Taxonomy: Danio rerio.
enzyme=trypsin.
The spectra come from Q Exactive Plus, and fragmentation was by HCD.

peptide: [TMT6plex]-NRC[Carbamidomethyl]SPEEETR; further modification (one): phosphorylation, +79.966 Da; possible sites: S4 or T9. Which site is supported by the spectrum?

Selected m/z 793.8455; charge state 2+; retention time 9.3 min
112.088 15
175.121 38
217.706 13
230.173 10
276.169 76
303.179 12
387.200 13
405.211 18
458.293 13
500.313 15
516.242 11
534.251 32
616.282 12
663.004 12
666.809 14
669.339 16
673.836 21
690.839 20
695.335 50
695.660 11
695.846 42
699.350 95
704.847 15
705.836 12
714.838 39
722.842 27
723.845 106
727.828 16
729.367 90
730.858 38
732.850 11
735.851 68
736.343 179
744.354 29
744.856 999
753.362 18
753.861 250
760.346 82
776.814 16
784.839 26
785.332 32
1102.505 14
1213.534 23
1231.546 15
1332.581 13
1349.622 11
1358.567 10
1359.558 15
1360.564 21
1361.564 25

The site that agrees with y2+ at 276.169, y4+ at 534.251 and y6+ at 760.346 is S4 and not T9. The location is S4: [TMT6plex]-NRC[Carbamidomethyl]S[Phospho]PEEETR.

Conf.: 99%
Fragment annotation: 175.121: y1+ | 276.169: y2+ | 405.211: y3+ | 534.251: y4+ | 760.346: y6+ | 500.313: b2+ | 387.200: y3-H2O+ | 516.242: y4-H2O+ | 729.367: b4-H3PO4+ | 1213.534: b8-H3PO4+ | 744.856: parent-H3PO4++ | 784.839: parent-H2O++ | 785.332: parent-NH3++ | 112.088: immonium R-NH3 | 230.173: tag ion